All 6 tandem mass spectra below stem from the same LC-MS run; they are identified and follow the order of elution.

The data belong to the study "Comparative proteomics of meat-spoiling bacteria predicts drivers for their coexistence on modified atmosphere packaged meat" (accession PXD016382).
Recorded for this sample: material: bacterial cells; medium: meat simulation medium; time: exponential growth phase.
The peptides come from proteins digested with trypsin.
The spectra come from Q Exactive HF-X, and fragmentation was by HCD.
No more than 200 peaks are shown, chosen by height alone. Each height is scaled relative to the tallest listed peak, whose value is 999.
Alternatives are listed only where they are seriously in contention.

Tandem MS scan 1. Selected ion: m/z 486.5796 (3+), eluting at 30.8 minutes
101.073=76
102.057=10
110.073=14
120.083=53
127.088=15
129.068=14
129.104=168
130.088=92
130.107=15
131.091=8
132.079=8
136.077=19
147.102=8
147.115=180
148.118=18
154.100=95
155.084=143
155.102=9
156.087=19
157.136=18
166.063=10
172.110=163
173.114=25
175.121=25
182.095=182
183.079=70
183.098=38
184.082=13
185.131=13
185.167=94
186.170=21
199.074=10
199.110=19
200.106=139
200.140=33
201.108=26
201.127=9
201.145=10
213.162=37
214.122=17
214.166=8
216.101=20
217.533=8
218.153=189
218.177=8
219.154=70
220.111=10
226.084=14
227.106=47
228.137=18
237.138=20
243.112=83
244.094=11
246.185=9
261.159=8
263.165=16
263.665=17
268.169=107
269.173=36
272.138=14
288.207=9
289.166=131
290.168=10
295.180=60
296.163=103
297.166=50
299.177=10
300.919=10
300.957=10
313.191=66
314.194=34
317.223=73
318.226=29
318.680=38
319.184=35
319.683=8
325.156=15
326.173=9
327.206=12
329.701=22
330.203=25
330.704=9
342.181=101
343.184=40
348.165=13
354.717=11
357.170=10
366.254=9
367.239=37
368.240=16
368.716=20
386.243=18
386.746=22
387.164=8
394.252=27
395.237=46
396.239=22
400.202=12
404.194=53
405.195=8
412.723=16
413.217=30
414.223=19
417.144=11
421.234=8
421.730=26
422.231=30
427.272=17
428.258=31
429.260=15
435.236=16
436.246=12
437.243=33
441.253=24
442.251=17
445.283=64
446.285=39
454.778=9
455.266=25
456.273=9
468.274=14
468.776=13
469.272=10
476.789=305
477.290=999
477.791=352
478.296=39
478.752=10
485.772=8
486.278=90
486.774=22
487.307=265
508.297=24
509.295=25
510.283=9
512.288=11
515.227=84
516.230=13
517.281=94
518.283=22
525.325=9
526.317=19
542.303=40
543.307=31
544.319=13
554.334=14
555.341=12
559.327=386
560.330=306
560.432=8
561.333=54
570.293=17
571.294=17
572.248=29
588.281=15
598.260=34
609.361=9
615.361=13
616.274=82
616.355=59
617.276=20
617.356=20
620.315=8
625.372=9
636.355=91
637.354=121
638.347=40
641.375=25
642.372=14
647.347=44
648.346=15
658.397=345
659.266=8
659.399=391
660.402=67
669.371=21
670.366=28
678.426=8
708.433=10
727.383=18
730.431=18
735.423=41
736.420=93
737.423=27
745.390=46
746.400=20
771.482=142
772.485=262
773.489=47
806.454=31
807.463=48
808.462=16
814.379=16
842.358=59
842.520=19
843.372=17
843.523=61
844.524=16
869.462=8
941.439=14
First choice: GRADDTPEVIDNR - fairly confident, 90%
Chemical formula: C58H96N20O24; Calculated monoisotopic mass: 1456.6906 Da; Intensity explained: 9%
Annotation: y1 (175.12); y2 (289.17); y3 (404.19); y4 (517.28); y5 (616.36); y6 (745.39); y7++ (421.73); b4 (400.20); b5 (515.23); b6 (616.27); b7++ (357.17); b8 (842.36); b9 (941.44); y2-NH3 (272.14); y3-NH3 (387.16); y6-H2O (727.38); y7-H2O++ (412.72); y7-NH3++ (413.22); b6-H2O (598.26); b7-H2O++ (348.17); a6 (588.28); a8 (814.38); immonium E (102.06); y2 M+1 (290.17); y3 M+1 (405.20); b5 M+1 (516.23); y4 M+1 (518.28); b6 M+1 (617.28); y5 M+1 (617.36)
Probable co-eluting peptide: QAIVNQVAK/2 at m/z 485.79, with y1 (147.12); b2 (200.11); y2 (218.15); b3 (313.19); y3 (317.22); y4 (445.28); y5 (559.33); y6 (658.40); y7 (771.48); y8 (842.52)

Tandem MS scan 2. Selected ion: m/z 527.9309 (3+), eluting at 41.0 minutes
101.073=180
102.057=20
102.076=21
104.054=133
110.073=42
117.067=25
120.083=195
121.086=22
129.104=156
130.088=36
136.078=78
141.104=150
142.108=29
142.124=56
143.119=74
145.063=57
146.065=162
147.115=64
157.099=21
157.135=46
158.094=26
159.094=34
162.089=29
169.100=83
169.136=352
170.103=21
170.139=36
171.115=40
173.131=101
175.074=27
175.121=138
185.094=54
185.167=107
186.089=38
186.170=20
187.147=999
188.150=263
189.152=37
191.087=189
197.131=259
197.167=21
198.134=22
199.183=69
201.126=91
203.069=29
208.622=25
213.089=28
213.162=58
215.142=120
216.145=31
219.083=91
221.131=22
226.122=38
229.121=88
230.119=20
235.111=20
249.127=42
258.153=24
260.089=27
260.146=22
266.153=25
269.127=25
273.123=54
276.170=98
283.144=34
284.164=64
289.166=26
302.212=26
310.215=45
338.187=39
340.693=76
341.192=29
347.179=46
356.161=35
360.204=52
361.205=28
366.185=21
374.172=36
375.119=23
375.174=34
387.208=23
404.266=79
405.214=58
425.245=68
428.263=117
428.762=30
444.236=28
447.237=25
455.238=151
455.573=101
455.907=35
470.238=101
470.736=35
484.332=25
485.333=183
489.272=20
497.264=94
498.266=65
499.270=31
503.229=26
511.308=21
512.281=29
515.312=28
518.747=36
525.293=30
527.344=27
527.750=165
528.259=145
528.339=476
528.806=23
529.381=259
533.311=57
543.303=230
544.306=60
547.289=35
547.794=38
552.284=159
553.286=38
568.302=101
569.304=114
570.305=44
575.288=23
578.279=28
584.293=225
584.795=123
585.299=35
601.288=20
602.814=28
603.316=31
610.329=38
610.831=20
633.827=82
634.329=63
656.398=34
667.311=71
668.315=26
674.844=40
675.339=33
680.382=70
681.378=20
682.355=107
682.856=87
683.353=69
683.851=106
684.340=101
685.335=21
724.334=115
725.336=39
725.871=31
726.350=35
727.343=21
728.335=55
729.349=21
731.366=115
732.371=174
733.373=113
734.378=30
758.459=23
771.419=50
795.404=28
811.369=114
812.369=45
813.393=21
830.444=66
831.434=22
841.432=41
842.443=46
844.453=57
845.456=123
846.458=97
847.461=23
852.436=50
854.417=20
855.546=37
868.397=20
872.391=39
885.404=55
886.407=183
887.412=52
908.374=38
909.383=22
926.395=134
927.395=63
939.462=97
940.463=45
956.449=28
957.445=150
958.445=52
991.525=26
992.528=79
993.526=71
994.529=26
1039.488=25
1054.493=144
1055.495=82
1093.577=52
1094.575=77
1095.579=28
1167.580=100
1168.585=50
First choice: MSPVIDSGDFETRK - confident, 99%
Chemical formula: C67H108N18O24S; Calculated monoisotopic mass: 1580.7505 Da; Intensity explained: 26%
Annotation: y1 (147.12); y3 (404.27); y4 (533.31); y5 (680.38); y5++ (340.69); y6 (795.40); y7 (852.44); y8 (939.46); y8++ (470.24); y9 (1054.49); y10 (1167.58); y10++ (584.29); y11++ (633.83); y12++ (682.36); y12+++ (455.24); y13++ (725.87); b2 (219.08); y1-H2O (129.10); y1-NH3 (130.09); y4-H2O++ (258.15); y9-H2O++ (518.75); y10-H2O++ (575.29); a2 (191.09); internal DSG (260.09); internal SPV-H2O (266.15); internal SPV (284.16); internal PVI (310.22); internal DSGD (375.12); internal PVID (425.25); internal PVIDS (512.28); internal PVIDSG (569.30); immonium E (102.06); immonium M (104.05); immonium F (120.08); immonium F M+1 (121.09); y5++ M+1 (341.19); y12+++ M+1 (455.57); y12+++ M+2 (455.91); y8++ M+1 (470.74); internal PVIDSG M+1 (570.31); y10++ M+1 (584.80); y10++ M+2 (585.30); y11++ M+1 (634.33); y12++ M+1 (682.86); y12++ M+2 (683.35); y12++ M+3 (683.85); y8 M+1 (940.46); y9 M+1 (1055.50); y10 M+1 (1168.59)

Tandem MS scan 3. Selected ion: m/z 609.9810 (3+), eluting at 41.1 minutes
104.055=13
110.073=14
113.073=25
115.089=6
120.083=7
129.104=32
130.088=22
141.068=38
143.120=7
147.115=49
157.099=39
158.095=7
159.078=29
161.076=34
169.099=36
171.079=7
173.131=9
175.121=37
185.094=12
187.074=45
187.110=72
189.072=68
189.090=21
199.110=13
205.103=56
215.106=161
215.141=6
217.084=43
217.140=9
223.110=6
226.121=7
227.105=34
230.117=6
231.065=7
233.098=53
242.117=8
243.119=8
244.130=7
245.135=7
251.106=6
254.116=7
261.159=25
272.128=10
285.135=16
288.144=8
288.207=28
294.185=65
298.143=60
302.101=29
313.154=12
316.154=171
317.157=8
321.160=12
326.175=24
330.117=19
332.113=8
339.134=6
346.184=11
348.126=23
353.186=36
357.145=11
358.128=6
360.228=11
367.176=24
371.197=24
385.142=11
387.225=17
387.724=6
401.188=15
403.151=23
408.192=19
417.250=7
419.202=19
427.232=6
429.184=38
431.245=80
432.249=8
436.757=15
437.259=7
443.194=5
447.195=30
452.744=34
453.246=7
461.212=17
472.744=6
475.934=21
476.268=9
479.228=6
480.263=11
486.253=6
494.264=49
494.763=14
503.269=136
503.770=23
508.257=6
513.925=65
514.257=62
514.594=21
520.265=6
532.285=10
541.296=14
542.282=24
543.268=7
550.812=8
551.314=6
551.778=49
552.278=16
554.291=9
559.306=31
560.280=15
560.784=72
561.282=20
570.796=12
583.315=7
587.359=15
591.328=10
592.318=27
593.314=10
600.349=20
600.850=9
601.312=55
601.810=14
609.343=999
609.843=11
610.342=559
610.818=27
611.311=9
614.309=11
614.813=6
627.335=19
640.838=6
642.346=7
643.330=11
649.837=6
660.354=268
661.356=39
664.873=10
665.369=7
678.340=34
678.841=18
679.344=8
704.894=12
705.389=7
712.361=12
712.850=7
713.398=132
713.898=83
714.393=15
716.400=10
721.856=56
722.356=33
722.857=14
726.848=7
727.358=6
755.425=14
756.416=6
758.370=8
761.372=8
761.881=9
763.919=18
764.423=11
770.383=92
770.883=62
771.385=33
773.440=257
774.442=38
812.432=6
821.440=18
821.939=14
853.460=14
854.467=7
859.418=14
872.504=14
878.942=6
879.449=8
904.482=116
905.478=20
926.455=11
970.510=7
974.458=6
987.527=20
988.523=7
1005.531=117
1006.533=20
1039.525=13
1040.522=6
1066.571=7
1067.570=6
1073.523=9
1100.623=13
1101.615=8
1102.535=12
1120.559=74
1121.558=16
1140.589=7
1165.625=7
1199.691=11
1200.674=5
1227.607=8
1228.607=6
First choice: ADDTPEVIDNRLEVNK - fairly confident, 90%
Chemical formula: C76H126N22O30; Calculated monoisotopic mass: 1826.9010 Da; Intensity explained: 12%
Annotation: y1 (147.12); y2 (261.16); y3 (360.23); y7 (872.50); y7++ (436.76); y8 (987.53); y8++ (494.26); y9 (1100.62); y9++ (550.81); y10 (1199.69); y10++ (600.35); y11++ (664.87); y12++ (713.40); y13++ (763.92); y14++ (821.44); y15++ (878.94); b2 (187.07); b3 (302.10); b4 (403.15); y1-H2O (129.10); y1-NH3 (130.09); y2-NH3 (244.13); y8-NH3 (970.51); y12-NH3++ (704.89); y14-H2O++ (812.43); b4-H2O (385.14); a2 (159.08); y7++ M+1 (437.26); y8++ M+1 (494.76); y9++ M+1 (551.31); y10++ M+1 (600.85); y11++ M+1 (665.37); y12-NH3++ M+1 (705.39); y12++ M+1 (713.90); y12++ M+2 (714.39); y13++ M+1 (764.42); y14++ M+1 (821.94); y15++ M+1 (879.45); y8 M+1 (988.52)
Probable co-eluting peptide: GMVPSGASTGEHEAVELR/3 at m/z 609.64, with y1 (175.12); b2 (189.07); b3 (288.14); y2 (288.21); y3 (417.25); y5 (587.36); y6 (716.40); y7 (853.46); y9 (1039.53); y11 (1227.61)

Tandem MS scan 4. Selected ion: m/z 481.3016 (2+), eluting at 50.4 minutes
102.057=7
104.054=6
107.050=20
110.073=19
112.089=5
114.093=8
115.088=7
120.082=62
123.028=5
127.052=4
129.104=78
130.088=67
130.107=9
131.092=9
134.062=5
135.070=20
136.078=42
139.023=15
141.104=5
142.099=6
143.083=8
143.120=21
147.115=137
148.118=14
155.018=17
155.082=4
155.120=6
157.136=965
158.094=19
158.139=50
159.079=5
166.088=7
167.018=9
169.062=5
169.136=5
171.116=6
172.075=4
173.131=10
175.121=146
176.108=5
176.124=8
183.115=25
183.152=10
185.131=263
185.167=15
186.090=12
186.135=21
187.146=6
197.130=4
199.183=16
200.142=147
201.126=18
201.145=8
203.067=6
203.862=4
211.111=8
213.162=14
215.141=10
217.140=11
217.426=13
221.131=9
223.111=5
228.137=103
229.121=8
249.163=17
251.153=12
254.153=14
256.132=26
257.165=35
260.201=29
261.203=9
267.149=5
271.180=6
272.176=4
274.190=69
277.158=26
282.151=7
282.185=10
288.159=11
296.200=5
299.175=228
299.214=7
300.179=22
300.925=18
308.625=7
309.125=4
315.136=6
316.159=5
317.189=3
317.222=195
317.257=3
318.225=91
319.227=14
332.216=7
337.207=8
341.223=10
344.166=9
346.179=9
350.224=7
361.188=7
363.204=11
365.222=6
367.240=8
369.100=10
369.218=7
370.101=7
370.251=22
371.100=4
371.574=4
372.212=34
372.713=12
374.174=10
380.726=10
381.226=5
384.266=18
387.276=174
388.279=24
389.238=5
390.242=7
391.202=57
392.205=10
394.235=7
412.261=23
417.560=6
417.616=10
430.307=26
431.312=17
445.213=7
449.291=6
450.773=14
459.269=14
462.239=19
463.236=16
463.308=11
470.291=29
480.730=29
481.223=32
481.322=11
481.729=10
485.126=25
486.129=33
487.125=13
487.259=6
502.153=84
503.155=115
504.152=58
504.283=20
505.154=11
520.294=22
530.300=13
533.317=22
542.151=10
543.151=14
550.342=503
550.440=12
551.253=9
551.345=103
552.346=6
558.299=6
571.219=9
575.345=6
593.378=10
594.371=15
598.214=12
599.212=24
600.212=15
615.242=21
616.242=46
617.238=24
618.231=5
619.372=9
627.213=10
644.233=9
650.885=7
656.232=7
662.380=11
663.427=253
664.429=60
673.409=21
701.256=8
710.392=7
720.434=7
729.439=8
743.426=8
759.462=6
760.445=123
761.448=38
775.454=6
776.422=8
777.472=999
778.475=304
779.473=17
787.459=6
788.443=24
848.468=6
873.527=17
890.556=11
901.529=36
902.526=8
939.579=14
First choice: AINLYIVR - confident, 99%
Chemical formula: C45H76N12O11; Calculated monoisotopic mass: 960.5757 Da; Intensity explained: 67%
Annotation: y1 (175.12); y2 (274.19); y3 (387.28); y4 (550.34); y5 (663.43); y5++ (332.22); y6 (777.47); y6++ (389.24); y7 (890.56); b2 (185.13); b3 (299.18); b4 (412.26); y1-NH3 (158.09); y2-NH3 (257.17); y3-NH3 (370.25); y4-NH3 (533.32); y6-NH3 (760.45); y6-NH3++ (380.73); y7-NH3 (873.53); b3-NH3 (282.15); b5-NH3 (558.30); a2 (157.14); a3 (271.18); a4 (384.27); internal IV-CO (185.17); internal IN-CO (200.14); internal IV (213.16); internal IN (228.14); internal LY-CO (249.16); internal LY (277.16); internal INL (341.22); internal LYI (390.24); internal NLY (391.20); immonium R-NH3 (112.09); immonium Y (136.08); a2 M+1 (158.14); y1 M+1 (176.12); b2 M+1 (186.14); internal IN-CO M+1 (201.15); b3 M+1 (300.18); y6-NH3++ M+1 (381.23); y3 M+1 (388.28); internal NLY M+1 (392.21); y4 M+1 (551.35); y4 M+2 (552.35); y5 M+1 (664.43); y6-NH3 M+1 (761.45); y6 M+1 (778.48); y6 M+2 (779.47)

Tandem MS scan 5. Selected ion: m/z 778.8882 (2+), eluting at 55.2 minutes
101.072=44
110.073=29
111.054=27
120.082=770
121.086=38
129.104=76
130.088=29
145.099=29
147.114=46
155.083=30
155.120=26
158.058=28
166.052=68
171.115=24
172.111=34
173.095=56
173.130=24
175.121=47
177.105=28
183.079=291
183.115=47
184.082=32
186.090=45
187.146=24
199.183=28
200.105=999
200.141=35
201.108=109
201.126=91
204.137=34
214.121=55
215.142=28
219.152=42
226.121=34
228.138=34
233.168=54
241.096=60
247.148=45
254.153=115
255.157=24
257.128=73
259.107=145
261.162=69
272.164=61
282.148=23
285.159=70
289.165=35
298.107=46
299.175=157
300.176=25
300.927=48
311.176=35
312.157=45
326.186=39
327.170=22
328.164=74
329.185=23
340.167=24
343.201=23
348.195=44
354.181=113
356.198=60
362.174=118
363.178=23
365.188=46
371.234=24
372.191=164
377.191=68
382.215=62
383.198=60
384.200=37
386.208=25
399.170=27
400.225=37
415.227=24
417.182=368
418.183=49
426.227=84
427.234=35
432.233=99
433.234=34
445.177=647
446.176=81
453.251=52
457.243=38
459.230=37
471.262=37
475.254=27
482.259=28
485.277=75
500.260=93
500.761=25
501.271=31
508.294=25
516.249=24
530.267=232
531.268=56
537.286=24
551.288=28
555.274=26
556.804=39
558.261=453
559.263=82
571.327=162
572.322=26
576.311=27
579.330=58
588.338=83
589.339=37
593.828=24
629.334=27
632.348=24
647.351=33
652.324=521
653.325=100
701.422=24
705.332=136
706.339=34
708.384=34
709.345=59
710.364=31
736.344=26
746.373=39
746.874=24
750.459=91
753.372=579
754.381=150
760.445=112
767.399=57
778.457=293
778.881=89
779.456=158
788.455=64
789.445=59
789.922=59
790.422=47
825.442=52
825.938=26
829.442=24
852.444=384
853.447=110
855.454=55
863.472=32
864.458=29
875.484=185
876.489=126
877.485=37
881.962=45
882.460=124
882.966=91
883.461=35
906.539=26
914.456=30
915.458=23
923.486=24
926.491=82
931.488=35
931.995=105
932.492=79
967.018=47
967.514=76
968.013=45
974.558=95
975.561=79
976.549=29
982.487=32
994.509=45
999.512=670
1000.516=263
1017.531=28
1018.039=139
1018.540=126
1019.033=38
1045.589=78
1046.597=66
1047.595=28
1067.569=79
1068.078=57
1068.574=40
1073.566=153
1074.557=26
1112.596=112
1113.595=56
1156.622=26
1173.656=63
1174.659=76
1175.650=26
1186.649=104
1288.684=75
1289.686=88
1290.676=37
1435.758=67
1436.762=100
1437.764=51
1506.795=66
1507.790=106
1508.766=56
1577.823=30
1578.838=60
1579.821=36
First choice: (pyro)-QDAFIFVTPEHNR - fairly confident, 90%; alternatively (pyro)-QADFIFVTPEHNR - doubtful, 5%
Chemical formula: C71H101N19O21; Calculated monoisotopic mass: 1555.7419 Da; Intensity explained: 39%
Annotation (first sequence): y1 (175.12); y2 (289.17); y3 (426.23); y4 (555.27); y5 (652.32); y6 (753.37); y6++ (377.19); y7 (852.44); y8 (999.51); y8++ (500.26); y9 (1112.60); y9++ (556.80); b3 (298.11); b4 (445.18); b5 (558.26); b6 (705.33); y6-NH3 (736.34); y8-NH3 (982.49); a4 (417.18); a5 (530.27); internal FVT (348.20); immonium Q (101.07); immonium H (110.07); immonium F (120.08); immonium F M+1 (121.09); a4 M+1 (418.18); y3 M+1 (427.23); b4 M+1 (446.18); y8++ M+1 (500.76); a5 M+1 (531.27); b5 M+1 (559.26); y5 M+1 (653.33); b6 M+1 (706.34); y6 M+1 (754.38); y7 M+1 (853.45); y8 M+1 (1000.52); y9 M+1 (1113.60)

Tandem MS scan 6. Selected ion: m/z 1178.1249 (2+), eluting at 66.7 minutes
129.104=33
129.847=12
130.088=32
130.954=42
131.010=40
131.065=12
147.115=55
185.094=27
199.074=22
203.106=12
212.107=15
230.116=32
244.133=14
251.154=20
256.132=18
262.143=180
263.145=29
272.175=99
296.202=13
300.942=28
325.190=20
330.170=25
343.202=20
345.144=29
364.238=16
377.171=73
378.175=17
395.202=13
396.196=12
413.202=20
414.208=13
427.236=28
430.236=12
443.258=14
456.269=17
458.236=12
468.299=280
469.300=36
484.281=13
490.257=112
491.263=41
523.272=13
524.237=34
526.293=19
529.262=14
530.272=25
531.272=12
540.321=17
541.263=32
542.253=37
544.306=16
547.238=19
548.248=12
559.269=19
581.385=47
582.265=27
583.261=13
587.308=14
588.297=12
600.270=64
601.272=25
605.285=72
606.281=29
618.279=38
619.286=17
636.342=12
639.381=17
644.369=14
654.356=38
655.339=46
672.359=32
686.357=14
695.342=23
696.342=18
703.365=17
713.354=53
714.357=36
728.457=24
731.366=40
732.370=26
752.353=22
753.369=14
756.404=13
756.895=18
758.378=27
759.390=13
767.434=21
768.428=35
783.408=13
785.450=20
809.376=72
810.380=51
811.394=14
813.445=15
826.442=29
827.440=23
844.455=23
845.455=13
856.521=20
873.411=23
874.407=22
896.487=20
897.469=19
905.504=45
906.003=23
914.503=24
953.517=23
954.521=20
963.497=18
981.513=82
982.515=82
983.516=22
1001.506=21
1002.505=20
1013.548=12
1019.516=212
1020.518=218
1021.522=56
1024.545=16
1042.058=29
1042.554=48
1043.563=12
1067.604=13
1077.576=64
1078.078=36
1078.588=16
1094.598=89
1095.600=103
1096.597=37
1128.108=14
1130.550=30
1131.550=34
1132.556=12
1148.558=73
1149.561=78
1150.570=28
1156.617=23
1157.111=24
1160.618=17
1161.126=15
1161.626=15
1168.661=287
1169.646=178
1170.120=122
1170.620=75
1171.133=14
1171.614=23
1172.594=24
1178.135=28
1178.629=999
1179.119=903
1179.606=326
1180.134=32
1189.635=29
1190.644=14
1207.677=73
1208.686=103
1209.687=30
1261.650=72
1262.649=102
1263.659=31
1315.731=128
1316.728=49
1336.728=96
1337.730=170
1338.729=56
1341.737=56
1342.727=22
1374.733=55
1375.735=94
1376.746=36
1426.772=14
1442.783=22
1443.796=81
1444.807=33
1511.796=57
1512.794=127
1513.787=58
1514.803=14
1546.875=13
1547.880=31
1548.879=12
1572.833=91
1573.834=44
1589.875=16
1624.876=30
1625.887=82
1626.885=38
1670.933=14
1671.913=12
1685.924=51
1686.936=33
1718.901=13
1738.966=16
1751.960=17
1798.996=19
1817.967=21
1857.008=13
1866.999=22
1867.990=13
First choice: TTAGTDAILHLIEPLGFDLDDK - confident, 99%
Chemical formula: C105H167N25O36; Calculated monoisotopic mass: 2354.2006 Da; Intensity explained: 33%
Annotation: y1 (147.12); y2 (262.14); y3 (377.17); y4 (490.26); y5 (605.29); y6 (752.35); y7 (809.38); y9 (1019.52); y10 (1148.56); y11 (1261.65); y12 (1374.73); y13 (1511.80); y13++ (756.40); y14 (1624.88); b2 (203.11); b6 (547.24); b7 (618.28); b8 (731.37); b9 (844.46); b10 (981.51); b11 (1094.60); b12 (1207.68); b13 (1336.73); b15 (1546.88); y1-H2O (129.10); y1-NH3 (130.09); y2-H2O (244.13); y9-H2O (1001.51); y10-H2O (1130.55); y16-NH3++ (896.49); y17-H2O++ (953.52); b2-H2O (185.09); b3-H2O (256.13); b7-H2O (600.27); b8-H2O (713.35); b9-H2O (826.44); b10-H2O (963.50); internal TAG-H2O (212.11); internal TAG (230.12); internal AGTD (345.14); internal ILH (364.24); y2 M+1 (263.15); y3 M+1 (378.18); y4 M+1 (491.26); b7-H2O M+1 (601.27); b7 M+1 (619.29); b8-H2O M+1 (714.36); b8 M+1 (732.37); y7 M+1 (810.38); b9-H2O M+1 (827.44); b9 M+1 (845.46); b10 M+1 (982.52); b10 M+2 (983.52); y9-H2O M+1 (1002.51); y9 M+1 (1020.52); y9 M+2 (1021.52); b11 M+1 (1095.60); b11 M+2 (1096.60); y10-H2O M+1 (1131.55); y10-H2O M+2 (1132.56); y10 M+1 (1149.56); y10 M+2 (1150.57); b12 M+1 (1208.69); b12 M+2 (1209.69); y11 M+1 (1262.65); y11 M+2 (1263.66)